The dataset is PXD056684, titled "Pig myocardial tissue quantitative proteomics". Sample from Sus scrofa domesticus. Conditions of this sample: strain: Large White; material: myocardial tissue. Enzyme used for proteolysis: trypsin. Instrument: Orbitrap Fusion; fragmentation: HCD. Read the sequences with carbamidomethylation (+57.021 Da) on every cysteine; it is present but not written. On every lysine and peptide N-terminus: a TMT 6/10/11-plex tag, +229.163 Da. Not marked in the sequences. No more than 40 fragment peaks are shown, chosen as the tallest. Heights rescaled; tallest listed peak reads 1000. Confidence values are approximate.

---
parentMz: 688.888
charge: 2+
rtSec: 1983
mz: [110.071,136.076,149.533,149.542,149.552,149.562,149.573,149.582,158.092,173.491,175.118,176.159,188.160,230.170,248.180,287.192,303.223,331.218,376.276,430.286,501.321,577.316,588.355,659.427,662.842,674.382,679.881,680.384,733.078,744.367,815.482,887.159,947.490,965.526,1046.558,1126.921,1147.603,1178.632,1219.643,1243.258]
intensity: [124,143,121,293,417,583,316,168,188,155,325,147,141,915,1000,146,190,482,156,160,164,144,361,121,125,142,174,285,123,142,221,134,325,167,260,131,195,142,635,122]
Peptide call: TVASVQVSSGGR
Confidence: 0.99
Mods: only the fixed ones | Elemental formula: C54[13C]4H102N17[15N]O20 | Bond coverage: 6 of 11 | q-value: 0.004 | Order not shown by the fragments: V5-Q6, V7-G11
Marked peaks: 230.17 is cleaved tag, 331.22 is b1, 588.36 is b4, 175.12 is y1, 947.49 is y10, 680.38 is parent-H2O++ M+1, 1046.56 is y11, 815.48 is b6, 303.22 is a1, 158.09 is y1-NH3, 679.88 is parent-H2O++, 501.32 is b3, 430.29 is b2